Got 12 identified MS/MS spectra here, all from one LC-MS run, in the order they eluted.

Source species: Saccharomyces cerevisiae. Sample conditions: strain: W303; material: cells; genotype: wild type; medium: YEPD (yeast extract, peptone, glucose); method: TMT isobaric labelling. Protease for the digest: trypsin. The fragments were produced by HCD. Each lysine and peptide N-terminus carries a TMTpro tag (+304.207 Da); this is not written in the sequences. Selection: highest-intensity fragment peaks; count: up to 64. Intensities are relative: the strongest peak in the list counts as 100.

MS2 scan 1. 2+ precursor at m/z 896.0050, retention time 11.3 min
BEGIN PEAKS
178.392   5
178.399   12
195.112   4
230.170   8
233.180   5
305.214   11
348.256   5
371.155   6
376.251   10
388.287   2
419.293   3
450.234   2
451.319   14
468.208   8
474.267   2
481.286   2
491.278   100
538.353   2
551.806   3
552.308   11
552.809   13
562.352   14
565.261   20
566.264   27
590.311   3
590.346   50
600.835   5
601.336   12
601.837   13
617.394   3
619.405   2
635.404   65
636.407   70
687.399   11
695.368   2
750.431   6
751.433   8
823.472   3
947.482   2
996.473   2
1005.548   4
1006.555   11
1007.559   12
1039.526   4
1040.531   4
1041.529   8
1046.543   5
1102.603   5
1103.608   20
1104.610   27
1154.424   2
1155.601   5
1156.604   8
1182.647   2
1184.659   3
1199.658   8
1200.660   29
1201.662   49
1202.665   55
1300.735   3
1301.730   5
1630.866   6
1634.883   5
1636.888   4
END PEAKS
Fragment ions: 491.28 b2 | 636.41 y3 isotope | 635.40 y3 | 1202.67 y9 3rd isotope | 590.35 b3 | 1201.66 y9 2nd isotope | 1200.66 y9 isotope | 566.26 int(PPPSAD) isotope | 1104.61 y8 2nd isotope | 565.26 int(PPPSAD) | 1103.61 y8 isotope | 562.35 a3 | 451.32 y1 | 552.81 y8++ 2nd isotope | 1007.56 y7 2nd isotope | 1006.56 y7 isotope | 687.40 b4 | 552.31 y8++ isotope | 305.21 whole tag | 376.25 b1 | 468.21 int(PPSAD) | 751.43 y4 isotope | 1199.66 y9 | 750.43 y4 | 371.16 int(PSAD) | 1102.60 y8 | 348.26 a1 | 1005.55 y7 | 551.81 y8++ | 617.39 y3-H2O | 538.35 y2 | 450.23 int(PPPSA)
Candidate: ADVPPPSADPSK at M+2, confident
Share of listed intensity explained: 82%

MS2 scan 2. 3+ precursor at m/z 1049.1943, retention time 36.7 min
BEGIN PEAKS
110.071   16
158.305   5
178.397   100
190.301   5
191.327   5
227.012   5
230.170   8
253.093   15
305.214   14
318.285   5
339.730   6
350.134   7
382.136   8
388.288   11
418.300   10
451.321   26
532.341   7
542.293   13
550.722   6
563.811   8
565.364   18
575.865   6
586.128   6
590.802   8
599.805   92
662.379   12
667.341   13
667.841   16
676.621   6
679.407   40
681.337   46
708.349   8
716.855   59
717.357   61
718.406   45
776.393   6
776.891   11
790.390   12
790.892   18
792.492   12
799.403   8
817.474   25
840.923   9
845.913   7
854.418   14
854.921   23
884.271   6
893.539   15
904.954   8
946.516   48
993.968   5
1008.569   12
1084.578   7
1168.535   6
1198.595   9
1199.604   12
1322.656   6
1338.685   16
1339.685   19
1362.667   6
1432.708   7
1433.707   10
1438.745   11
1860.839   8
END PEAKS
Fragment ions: 599.81 b8++ | 717.36 b10++ isotope | 716.86 b10++ | 946.52 b6 | 681.34 b9++ | 718.41 b4 | 679.41 y3 | 451.32 y1 | 817.47 b5 | 854.92 b12++ isotope | 1339.69 y9 isotope | 790.89 b11++ isotope | 565.36 y2 | 1338.69 y9 | 110.07 Imm-H | 893.54 y5 | 253.09 int(HD) | 854.42 b12++ | 305.21 whole tag | 542.29 b7++ | 790.39 b11++ | 662.38 y3-NH3 | 1008.57 y6 | 792.49 y4 | 1199.60 b8 isotope | 418.30 b1 | 1433.71 b10 isotope | 1198.60 b8 | 708.35 b10-NH3++ | 382.14 int(EHD) | 590.80 b8-H2O++ | 532.34 b2 | 845.91 b12-NH3++ | 350.13 int(DYA) | 1432.71 b10 | 1168.54 b18-NH3++
Candidate: LNADVEHDYAFQVSNEDTINNK at M+1, probable or LNADVEHDYAFQVSN[Deamidated]EDTINNK, unlikely
Deamidation and a 13C precursor both add about 1 Da.
Share of listed intensity explained: 72%

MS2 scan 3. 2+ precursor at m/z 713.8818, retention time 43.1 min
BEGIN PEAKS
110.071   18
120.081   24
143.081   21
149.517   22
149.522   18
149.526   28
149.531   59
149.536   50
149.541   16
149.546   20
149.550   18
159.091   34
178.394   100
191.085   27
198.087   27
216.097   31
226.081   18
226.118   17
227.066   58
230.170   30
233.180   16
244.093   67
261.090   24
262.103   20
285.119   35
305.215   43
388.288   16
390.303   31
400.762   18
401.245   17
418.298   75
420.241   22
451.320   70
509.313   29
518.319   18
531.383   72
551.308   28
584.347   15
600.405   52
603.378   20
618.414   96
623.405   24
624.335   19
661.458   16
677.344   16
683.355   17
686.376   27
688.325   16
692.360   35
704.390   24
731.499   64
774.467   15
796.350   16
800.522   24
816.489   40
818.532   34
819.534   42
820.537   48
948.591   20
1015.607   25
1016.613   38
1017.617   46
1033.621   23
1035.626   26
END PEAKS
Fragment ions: 618.41 b3 | 418.30 b1 | 531.38 b2 | 244.09 y2-H2O | 731.50 b4 | 600.41 b3-H2O | 1017.62 b7-H2O 2nd isotope | 305.22 whole tag | 819.53 b5 isotope | 1016.61 b7-H2O isotope | 818.53 b5 | 390.30 a1 | 1015.61 b7-H2O | 800.52 b5-H2O | 1033.62 b7 | 262.10 y2
Candidate: LISLSQSMEN at M+1, confident
Share of listed intensity explained: 36%

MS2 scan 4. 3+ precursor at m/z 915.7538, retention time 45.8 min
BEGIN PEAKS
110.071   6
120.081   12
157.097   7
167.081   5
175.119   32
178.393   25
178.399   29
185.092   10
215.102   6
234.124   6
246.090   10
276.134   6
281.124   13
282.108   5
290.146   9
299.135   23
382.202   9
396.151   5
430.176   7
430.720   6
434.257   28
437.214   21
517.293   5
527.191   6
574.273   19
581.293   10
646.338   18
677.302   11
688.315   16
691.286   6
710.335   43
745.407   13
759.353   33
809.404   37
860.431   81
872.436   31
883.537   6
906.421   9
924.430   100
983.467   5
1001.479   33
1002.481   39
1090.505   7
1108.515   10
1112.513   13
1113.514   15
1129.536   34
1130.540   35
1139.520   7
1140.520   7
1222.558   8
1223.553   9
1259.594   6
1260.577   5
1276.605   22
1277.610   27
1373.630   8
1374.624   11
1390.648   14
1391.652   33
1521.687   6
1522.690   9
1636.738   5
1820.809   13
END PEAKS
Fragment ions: 924.43 b5 | 860.43 b5-CH4SO | 710.34 b3 | 1002.48 y8 isotope | 809.40 b4 | 1130.54 y9 isotope | 1129.54 y9 | 759.35 y6 | 1001.48 y8 | 1391.65 y11 isotope | 175.12 y1 | 872.44 y7 | 434.26 b1 | 1277.61 y10 isotope | 299.14 int(PSN) | 1276.61 y10 | 437.21 y3 | 574.27 y4 | 646.34 b3-CH4SO | 688.32 y5 | 1113.51 y9-NH3 isotope | 1390.65 y11 | 281.12 int(PSN-H2O) | 1112.51 y9-NH3 | 745.41 b4-CH4SO | 120.08 Imm-F | 1374.62 y11-NH3 isotope | 581.29 b2 | 246.09 int(NM) | 1108.52 b7 | 185.09 int(PS) | 290.15 y2 | 1522.69 y12 isotope | 1223.55 b8 isotope | 906.42 b5-H2O | 1222.56 b8 | 1373.63 y11-NH3 | 157.10 int(PS-CO) | 430.18 int(PSNM) | 1090.51 b7-H2O | 215.10 int(VD) | 1521.69 y12 | 276.13 int(FQ) | 691.29 int(PSNMNF) | 110.07 Imm-H | 983.47 y8-H2O | 517.29 b2-CH4SO | 167.08 int(PS-H2O)
Candidate: EM[Oxidation]EVDPSNMNFQELANHFDR at M+2, confident
Share of listed intensity explained: 86%

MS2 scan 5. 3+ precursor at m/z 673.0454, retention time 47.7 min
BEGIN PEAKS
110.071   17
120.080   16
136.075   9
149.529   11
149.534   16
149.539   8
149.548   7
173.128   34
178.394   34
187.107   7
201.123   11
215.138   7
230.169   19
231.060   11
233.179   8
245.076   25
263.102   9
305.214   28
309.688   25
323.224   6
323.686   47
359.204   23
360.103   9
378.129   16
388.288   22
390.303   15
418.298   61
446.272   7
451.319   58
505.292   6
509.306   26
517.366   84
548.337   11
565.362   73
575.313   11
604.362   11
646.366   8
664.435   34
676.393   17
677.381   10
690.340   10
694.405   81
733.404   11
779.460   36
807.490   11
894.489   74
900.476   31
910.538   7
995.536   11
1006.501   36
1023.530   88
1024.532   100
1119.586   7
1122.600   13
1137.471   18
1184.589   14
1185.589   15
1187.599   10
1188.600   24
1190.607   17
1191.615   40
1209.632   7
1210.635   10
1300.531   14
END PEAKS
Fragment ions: 1024.53 b6 isotope | 1023.53 b6 | 517.37 b2 | 694.41 y3 | 894.49 b5 | 565.36 y2 | 418.30 b1 | 451.32 y1 | 1191.62 b8-H2O | 779.46 b4 | 173.13 int(SI-CO) | 664.44 b3 | 305.21 whole tag | 245.08 int(DE) | 676.39 y3-H2O | 120.08 Imm-F | 378.13 int(FDD) | 390.30 a1 | 1122.60 b7 | 995.54 a6 | 231.06 int(DD) | 201.12 int(SI) | 807.49 y4 | 548.34 y2-NH3 | 677.38 y3-NH3 | 1210.64 b8 isotope | 263.10 int(FD) | 360.10 int(DDE) | 1209.63 b8 | 187.11 int(VS)
Candidate: IVFDDEVSIENK at M+1, confident
Share of listed intensity explained: 65%

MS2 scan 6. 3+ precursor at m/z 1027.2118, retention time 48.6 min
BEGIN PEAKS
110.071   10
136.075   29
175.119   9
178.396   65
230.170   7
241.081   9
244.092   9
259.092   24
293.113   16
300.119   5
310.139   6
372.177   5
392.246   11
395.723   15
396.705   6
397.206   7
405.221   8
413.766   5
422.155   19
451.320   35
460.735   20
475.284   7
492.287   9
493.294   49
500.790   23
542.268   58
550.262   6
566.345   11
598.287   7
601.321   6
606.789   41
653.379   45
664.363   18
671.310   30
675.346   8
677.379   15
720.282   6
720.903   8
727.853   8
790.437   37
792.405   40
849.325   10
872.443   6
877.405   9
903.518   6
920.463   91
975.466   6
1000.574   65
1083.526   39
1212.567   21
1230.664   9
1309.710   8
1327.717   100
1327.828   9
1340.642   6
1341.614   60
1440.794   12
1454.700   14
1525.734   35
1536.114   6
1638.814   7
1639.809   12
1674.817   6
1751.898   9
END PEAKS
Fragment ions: 1327.72 y9 | 920.46 b6 | 1000.57 y6 | 1341.61 b9 | 493.29 b2 | 653.38 y3 | 792.41 b5 | 1083.53 b7 | 790.44 y4 | 1525.73 b11 | 451.32 y1 | 136.08 Imm-Y | 259.09 int(EE) | 500.79 y6++ | 1212.57 b8 | 422.16 int(YEE) | 664.36 y9++ | 293.11 int(YE) | 677.38 b4 | 395.72 y4++ | 1454.70 b10 | 1440.79 y10 | 1639.81 b12 isotope | 392.25 b1 | 566.35 y2 | 110.07 Imm-H | 241.08 int(EE-H2O) | 244.09 int(DQ) | 1751.90 b13 | 1230.66 y8 | 1309.71 y9-H2O | 675.35 int(PTEPLH) | 720.90 y10++ | 1638.81 b12 | 475.28 b2-H2O | 903.52 y5 | 550.26 int(PLHSD) | 720.28 int(PSDQYE) | 372.18 int(EEI) | 300.12 int(PSD)
Candidate: STPSDQYEEIAIIPTEPLHSDK at M+1, confident
Share of listed intensity explained: 73%

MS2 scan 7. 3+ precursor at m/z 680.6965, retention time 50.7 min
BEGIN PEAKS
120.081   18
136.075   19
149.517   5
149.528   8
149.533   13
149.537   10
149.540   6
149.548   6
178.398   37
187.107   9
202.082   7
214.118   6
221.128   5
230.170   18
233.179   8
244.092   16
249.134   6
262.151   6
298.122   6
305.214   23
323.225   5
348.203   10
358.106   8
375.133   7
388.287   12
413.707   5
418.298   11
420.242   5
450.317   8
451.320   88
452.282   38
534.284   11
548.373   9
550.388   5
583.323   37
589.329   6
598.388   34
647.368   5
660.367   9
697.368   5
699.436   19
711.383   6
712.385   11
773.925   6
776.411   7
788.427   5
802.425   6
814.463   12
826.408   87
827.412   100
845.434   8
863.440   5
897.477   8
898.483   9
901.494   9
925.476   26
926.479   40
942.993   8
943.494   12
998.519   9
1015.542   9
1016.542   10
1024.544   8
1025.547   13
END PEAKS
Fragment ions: 827.41 b4 isotope | 451.32 y1 | 826.41 b4 | 926.48 b5 isotope | 452.28 b1 | 583.32 b2 | 598.39 y2 | 925.48 b5 | 305.21 whole tag | 699.44 y3 | 120.08 Imm-F | 244.09 int(QD) | 1025.55 b6 isotope | 814.46 y4 | 712.39 b3 isotope | 1016.54 y6 isotope | 898.48 a5 isotope | 1015.54 y6 | 901.49 y5 | 998.52 y6-NH3 | 1024.54 b6 | 897.48 a5 | 375.13 int(MQD) | 202.08 int(NS) | 214.12 int(VN) | 711.38 b3
Candidate: FMQDVVNSDTFK at M+1, confident
Share of listed intensity explained: 66%

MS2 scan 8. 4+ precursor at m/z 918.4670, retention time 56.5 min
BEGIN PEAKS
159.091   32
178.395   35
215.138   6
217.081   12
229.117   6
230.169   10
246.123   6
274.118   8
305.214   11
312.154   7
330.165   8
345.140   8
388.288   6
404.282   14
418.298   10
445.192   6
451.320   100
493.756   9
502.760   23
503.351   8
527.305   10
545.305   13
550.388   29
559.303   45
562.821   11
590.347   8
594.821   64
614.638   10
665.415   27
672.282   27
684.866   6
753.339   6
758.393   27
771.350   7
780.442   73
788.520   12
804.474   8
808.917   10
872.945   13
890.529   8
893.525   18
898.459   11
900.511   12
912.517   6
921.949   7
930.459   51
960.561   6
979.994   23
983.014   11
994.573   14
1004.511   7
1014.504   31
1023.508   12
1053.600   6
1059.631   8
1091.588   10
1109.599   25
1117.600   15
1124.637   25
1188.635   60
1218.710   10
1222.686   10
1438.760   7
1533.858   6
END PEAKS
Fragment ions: 451.32 y1 | 780.44 y4 | 594.82 b8++ | 1188.64 b8 | 930.46 b14++ | 559.30 b7++ | 159.09 Imm-W | 1014.50 b16-H2O++ | 550.39 y2 | 758.39 b11++ | 672.28 int(PTETQD) | 665.42 y3 | 1109.60 y7 | 1124.64 b8-CH4SO | 979.99 b15++ | 502.76 b6++ | 893.53 y5 | 1117.60 b7 | 994.57 y6 | 872.95 b13++ | 1023.51 b16++ | 217.08 int(SE) | 305.21 whole tag | 1091.59 y7-H2O | 808.92 b12++ | 1222.69 y8 | 418.30 b1 | 493.76 b6-H2O++ | 274.12 int(SW) | 345.14 int(TQD) | 330.17 int(SEI) | 921.95 b14-NH3++ | 1438.76 y10 | 1004.51 b6 | 312.15 int(SEI-H2O) | 684.87 b10-H2O++ | 215.14 int(TL) | 445.19 int(SEID) | 246.12 int(SW-CO) | 1053.60 b7-CH4SO | 229.12 int(ID)
Candidate: ITM[Oxidation]HSNLAPTETQDVSWSEIDTLDDVK at M+1, probable
Share of listed intensity explained: 79%

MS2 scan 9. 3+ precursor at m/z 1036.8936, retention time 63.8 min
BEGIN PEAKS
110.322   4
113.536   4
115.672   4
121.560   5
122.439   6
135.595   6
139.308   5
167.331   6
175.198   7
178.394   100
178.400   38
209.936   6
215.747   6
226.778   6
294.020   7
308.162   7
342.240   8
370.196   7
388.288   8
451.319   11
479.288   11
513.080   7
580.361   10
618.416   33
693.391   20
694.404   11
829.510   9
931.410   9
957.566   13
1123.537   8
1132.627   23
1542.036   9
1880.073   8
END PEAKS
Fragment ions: 618.42 b3 | 1132.63 y7 | 957.57 b7 | 451.32 y1 | 694.40 y3 | 580.36 y2 | 829.51 b5
Candidate: LSLPNGANSNLFIDTNPNNLNEK at M+1, probable
Share of listed intensity explained: 26%

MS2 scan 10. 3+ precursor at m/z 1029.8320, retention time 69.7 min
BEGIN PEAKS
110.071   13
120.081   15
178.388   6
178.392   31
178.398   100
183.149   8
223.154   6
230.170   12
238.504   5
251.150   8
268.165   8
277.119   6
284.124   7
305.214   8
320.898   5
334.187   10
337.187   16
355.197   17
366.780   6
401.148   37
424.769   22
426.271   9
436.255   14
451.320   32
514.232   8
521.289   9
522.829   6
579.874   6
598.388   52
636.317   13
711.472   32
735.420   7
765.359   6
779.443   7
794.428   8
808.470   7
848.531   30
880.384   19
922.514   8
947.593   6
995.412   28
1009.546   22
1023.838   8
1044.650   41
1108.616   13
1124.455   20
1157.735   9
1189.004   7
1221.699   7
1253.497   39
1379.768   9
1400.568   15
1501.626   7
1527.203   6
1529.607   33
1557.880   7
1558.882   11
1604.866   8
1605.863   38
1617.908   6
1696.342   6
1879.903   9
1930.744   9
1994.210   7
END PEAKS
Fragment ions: 598.39 y2 | 1044.65 y6 | 1253.50 b8 | 401.15 int(PMGD) | 1529.61 b10 | 451.32 y1 | 711.47 y3 | 848.53 y4 | 995.41 b6 | 424.77 y4++ | 1124.46 b7 | 880.38 b5 | 120.08 Imm-F | 1400.57 b9 | 636.32 b3 | 110.07 Imm-H | 1558.88 y11 isotope | 334.19 int(PVH) | 521.29 b2 | 1157.74 y7 | 251.15 int(HL) | 514.23 int(PMGDI) | 305.21 whole tag | 1557.88 y11 | 779.44 y11++ | 522.83 y6++ | 947.59 y5 | 277.12 int(EF) | 223.15 int(HL-CO) | 765.36 b4
Candidate: SEDEDDEEFEPMGDIPVHLFK at M+1, confident
Share of listed intensity explained: 55%

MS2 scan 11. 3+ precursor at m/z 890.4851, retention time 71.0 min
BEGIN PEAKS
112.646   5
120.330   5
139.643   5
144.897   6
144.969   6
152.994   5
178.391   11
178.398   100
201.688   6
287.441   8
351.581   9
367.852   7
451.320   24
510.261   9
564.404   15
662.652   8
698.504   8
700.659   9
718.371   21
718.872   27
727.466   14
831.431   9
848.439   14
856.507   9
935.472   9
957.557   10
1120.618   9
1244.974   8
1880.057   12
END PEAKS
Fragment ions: 451.32 y1 | 564.40 y2 | 848.44 b6 | 727.47 y3 | 957.56 y5 | 1120.62 y6 | 856.51 y4 | 935.47 b7
Candidate: GADNSVSTLTNALYTEYLK at M+1, probable
Share of listed intensity explained: 27%

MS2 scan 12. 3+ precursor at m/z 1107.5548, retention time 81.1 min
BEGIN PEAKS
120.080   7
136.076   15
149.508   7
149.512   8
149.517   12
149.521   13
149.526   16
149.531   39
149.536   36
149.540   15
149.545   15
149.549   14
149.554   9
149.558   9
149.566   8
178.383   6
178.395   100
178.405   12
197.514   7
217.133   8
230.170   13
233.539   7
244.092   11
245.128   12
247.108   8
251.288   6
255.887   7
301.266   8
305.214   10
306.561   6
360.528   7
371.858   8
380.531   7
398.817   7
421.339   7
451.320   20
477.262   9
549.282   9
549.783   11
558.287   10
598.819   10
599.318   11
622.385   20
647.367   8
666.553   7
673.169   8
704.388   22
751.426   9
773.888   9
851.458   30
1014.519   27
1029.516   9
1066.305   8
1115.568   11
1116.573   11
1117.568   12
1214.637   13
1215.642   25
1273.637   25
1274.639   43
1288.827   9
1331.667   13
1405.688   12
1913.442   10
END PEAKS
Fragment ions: 1274.64 y8 isotope | 851.46 b6 | 1014.52 b7 | 1273.64 y8 | 1215.64 b9 isotope | 704.39 b5 | 451.32 y1 | 622.39 y3 | 136.08 Imm-Y | 1214.64 b9 | 1117.57 b8 2nd isotope | 1116.57 b8 isotope | 1115.57 b8 | 305.21 whole tag | 751.43 y4 | 477.26 b2 | 1029.52 y6 | 647.37 b4 | 120.08 Imm-F
Candidate: GDLGGFYTVDQSSGILMPFYDEGNK at M+2, confident
Share of listed intensity explained: 36%